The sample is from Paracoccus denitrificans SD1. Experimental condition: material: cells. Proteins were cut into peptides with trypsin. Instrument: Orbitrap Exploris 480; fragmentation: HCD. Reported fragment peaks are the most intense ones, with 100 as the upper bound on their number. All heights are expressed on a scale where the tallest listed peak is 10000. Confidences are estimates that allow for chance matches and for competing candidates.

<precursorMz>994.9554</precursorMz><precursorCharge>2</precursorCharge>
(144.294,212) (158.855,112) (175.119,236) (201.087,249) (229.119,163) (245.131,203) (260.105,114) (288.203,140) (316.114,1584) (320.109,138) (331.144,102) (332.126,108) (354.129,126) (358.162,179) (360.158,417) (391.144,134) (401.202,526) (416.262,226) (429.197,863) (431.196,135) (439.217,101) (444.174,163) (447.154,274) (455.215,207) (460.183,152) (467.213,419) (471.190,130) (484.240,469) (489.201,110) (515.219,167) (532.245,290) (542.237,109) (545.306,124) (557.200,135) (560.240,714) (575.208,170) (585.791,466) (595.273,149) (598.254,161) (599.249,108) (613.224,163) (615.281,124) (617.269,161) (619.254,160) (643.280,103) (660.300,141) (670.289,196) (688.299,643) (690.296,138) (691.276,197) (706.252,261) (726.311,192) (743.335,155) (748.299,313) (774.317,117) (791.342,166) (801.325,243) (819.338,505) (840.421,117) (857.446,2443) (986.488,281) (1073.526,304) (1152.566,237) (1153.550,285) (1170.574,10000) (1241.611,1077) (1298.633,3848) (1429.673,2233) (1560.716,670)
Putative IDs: {"AEDLMMGAPSEPTNEQLR": "99%"}
Elemental formula: C81H133N23O31S2; Theoretical neutral mass: 1987.8979 Da; Mass error: -0.8 ppm; Matched intensity: 83%; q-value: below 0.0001; Organism: Paracoccus denitrificans; Stretches of unproven order: A1-E2, P12-N14
Peak identities: 175.119 y1, 288.203 y2, 416.262 y3, 545.306 y4, 857.446 y7, 986.488 y8, 1073.526 y9, 1170.574 y10, 585.791 y10^2, 1241.611 y11, 1298.633 y12, 1429.673 y13, 1560.716 y14, 201.087 b2, 316.114 b3, 429.197 b4, 560.240 b5, 691.276 b6, 748.299 b7, 819.338 b8, 840.421 y7-NH3, 1152.566 y10-H2O, 1153.550 y10-NH3, 801.325 b8-H2O, 401.202 a4, 532.245 a5, 791.342 a8, 229.119 int(DL), 245.131 int(LM), 260.105 int(MGA), 320.109 int(MMG), 358.162 int(EDL), 360.158 int(DLM), 391.144 int(MMGA), 489.201 int(EDLM)